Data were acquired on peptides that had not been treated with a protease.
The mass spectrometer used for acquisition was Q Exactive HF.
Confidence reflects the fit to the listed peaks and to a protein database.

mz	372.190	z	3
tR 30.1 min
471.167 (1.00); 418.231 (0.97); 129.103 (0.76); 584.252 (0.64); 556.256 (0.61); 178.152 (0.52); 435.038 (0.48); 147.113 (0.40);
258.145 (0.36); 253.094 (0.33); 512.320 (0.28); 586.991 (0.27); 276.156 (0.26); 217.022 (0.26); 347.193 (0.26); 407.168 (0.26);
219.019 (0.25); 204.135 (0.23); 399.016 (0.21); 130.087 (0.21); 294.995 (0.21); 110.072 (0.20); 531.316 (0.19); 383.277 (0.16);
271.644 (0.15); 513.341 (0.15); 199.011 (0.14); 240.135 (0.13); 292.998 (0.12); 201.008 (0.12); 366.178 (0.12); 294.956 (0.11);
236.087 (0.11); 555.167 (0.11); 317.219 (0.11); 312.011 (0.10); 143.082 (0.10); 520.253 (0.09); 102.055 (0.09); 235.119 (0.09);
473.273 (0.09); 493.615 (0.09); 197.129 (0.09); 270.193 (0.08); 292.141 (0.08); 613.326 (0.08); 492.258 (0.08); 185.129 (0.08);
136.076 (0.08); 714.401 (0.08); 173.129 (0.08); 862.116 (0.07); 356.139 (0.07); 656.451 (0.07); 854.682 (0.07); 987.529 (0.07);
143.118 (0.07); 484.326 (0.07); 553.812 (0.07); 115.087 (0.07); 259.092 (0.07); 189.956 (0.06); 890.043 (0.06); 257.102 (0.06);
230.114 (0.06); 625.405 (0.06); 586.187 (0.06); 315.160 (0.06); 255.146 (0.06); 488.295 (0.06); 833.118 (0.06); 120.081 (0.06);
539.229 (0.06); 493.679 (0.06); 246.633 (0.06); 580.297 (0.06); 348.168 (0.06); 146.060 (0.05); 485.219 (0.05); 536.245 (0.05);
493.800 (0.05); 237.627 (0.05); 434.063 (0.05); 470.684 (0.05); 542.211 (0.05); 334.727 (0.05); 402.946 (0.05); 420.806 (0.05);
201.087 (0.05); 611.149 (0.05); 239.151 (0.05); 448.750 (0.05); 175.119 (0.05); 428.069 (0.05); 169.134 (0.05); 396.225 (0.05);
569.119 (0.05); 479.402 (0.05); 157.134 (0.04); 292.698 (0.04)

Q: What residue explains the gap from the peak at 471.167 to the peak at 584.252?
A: Delta = 113.085; match: leucine or isoleucine (L/I) (residue mass 113.084).

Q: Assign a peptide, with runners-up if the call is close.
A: AM[Oxidation]HDIIAAEK (near certain, 99%)

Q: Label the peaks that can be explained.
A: b4 at 471.167 | y4 at 418.231 | y1-H2O at 129.103 | b5 at 584.252 | a5 at 556.256 | y1 at 147.113 | y2-H2O at 258.145 | y2 at 276.156 | y3 at 347.193 | b4-CH4SO at 407.168 | y1-NH3 at 130.087 | imm H at 110.072 | y5 at 531.316 | int(HDI) at 366.178 | b4++ at 236.087 | b5-CH4SO at 520.253 | imm E at 102.055 | b3-CH4SO at 292.141 | b3 at 356.139 | y8++ at 448.750

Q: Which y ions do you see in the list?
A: y1, y2, y3, y4, y5 and y8.